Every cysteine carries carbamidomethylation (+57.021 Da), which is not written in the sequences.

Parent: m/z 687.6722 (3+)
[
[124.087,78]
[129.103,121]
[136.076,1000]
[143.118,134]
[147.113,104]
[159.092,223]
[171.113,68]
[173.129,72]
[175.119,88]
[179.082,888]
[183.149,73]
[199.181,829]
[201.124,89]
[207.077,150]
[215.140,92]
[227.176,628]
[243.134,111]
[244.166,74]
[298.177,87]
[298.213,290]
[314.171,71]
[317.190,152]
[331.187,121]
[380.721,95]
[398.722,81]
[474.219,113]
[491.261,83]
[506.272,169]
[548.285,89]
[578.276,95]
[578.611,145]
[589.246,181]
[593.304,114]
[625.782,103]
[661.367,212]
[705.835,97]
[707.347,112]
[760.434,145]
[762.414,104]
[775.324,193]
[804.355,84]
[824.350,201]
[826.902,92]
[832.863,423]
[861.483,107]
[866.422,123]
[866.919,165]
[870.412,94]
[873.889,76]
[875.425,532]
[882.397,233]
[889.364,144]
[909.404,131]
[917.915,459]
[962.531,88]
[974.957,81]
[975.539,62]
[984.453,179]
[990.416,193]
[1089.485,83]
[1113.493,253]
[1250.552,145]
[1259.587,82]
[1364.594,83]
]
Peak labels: 136.076 is imm. Y, 143.118 is internal AV-CO, 159.092 is imm. W, 171.113 is internal AV, 175.119 is y1, 199.181 is a2, 227.176 is b2, 298.213 is b3, 506.272 is y4, 593.304 is y5, 625.782 is y10++, 707.347 is y6, 804.355 is y13++, 824.350 is y14-NH3++, 826.902 is b15++, 832.863 is y14++, 870.412 is y7, 873.889 is y15-NH3++, 882.397 is y15++, 909.404 is y16-NH3++, 917.915 is y16++, 984.453 is y8, 1113.493 is y9, 1250.552 is y10, 1364.594 is y11
Putative peptide: LLAVGGWNHENYNSPFSR [secure, 99%]
Modifications: none | Intensity explained: 53% | Cleavages seen: 14 of 17 | Measured neutral mass: 2059.995 Da

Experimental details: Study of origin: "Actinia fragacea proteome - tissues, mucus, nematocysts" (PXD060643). The sample was sourced from Actinia fragacea. Sample details: extract: SDT buffer protein extract, trypsin digest. enzyme=trypsin. Acquired on Q Exactive HF with HCD.